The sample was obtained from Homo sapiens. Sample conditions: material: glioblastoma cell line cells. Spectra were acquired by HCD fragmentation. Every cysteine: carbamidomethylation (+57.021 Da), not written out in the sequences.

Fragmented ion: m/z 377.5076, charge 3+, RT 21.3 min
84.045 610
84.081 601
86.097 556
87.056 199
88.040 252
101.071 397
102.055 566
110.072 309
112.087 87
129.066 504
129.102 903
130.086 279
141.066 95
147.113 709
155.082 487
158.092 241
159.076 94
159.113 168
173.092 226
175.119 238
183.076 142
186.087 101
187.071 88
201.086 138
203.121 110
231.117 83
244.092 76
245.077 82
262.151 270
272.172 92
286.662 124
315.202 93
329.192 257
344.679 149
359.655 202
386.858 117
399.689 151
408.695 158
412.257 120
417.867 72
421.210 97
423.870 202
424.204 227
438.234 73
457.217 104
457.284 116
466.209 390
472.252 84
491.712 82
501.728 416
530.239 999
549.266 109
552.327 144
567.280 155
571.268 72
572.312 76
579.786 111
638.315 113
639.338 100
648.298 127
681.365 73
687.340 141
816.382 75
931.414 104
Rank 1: AGADEDDKGPR [near certain, 99%]
Modified residues: none
Formula: C44H71N15O20
Monoisotopic mass: 1129.5000 Da
Precursor mass error: +0.9 ppm
Source protein: Bromodomain-containing protein 2 (BRD2, P25440)
Location: 567-577
Organism: Homo sapiens
Residues whose order the peaks leave open: none
Peaks accounted for:
84.045 610 E-H2O immonium
84.081 601 K-NH3 immonium
86.097 556 ?
87.056 199 ?
88.040 252 D immonium
101.071 397 a(2)
102.055 566 E immonium
110.072 309 ?
112.087 87 R-NH3 immonium
129.066 504 b(2)
129.102 903 ?
130.086 279 ?
141.066 95 ?
147.113 709 ?
155.082 487 ?
158.092 241 y(1)-NH3
159.076 94 ?
159.113 168 ?
173.092 226 ?
175.119 238 y(1)
183.076 142 ?
186.087 101 ?
187.071 88 ?
201.086 138 ?
203.121 110 ?
231.117 83 ?
244.092 76 internal GAD
245.077 82 ?
262.151 270 ?
272.172 92 y(2)
286.662 124 y(5)++
315.202 93 ?
329.192 257 y(3)
344.679 149 ?
359.655 202 ?
386.858 117 ?
399.689 151 y(7)-H2O++
408.695 158 y(7)++
412.257 120 ?
417.867 72 ?
421.210 97 ?
423.870 202 ?
424.204 227 ?
438.234 73 ?
457.217 104 ?
457.284 116 y(4)
466.209 390 y(8)++
472.252 84 ?
491.712 82 ?
501.728 416 y(9)++
530.239 999 y(10)++
549.266 109 ?
552.327 144 ?
567.280 155 ?
571.268 72 ?
572.312 76 y(5)
579.786 111 ?
638.315 113 ?
639.338 100 ?
648.298 127 ?
681.365 73 ?
687.340 141 y(6)
816.382 75 y(7)
931.414 104 y(8)